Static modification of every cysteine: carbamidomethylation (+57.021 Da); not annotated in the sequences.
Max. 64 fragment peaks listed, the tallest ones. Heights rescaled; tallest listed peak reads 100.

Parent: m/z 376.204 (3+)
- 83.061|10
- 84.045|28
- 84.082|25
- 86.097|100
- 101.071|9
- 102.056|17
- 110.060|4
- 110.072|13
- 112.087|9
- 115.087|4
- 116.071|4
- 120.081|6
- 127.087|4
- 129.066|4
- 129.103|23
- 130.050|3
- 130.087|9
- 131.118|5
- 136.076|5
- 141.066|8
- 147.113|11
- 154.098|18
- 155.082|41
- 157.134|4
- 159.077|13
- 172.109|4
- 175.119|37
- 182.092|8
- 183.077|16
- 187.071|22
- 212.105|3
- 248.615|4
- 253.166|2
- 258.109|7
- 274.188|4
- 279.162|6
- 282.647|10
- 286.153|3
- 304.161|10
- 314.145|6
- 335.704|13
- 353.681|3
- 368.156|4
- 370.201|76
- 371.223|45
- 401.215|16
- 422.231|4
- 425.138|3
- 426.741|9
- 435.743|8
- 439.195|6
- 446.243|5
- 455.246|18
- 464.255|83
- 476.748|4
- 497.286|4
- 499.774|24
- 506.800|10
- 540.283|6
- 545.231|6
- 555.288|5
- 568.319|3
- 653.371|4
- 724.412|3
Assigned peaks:
175.12: y1 +R
304.16: y2 +E
401.22: y3 +P
279.16: y4++ +R
335.70: y5++ +I
371.22: y6++ +A
435.74: y7++ +E
464.26: y8++ +G
499.77: y9++ +A
476.75: b9++
286.15: y2-H2O
653.37: y5-NH3
724.41: y6-NH3
426.74: y7-H2O++
455.25: y8-H2O++
182.09: b2-H2O
183.08: b2-NH3
368.16: b4-H2O
439.20: b5-H2O
101.07: a1
172.11: a2
370.20: precursor-H2O+++
129.07: internal-AG
159.08: internal-GE-CO
187.07: internal-GE
258.11: internal-AGE
84.05: imm. E-H2O
86.10: imm. L/I
102.06: imm. E
112.09: imm. R-NH3
Leading candidate: QAGEAIRPER
Estimated confidence: 99%
PTMs: none; Formula: C46H79N17O16; Bonds covered: 9 of 9; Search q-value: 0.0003; From protein: Lipoprotein (MXAN_3504, Q1D6M5); Protein's organism: Myxococcus xanthus; Measured neutral mass: 1125.590 Da

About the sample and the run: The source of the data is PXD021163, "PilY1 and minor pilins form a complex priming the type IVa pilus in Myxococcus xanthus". The sample was taken from Myxococcus xanthus DK 1622. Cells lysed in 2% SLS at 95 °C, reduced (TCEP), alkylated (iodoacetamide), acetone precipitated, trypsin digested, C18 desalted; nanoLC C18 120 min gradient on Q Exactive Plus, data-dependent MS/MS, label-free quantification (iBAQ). Proteins were cut into peptides with trypsin.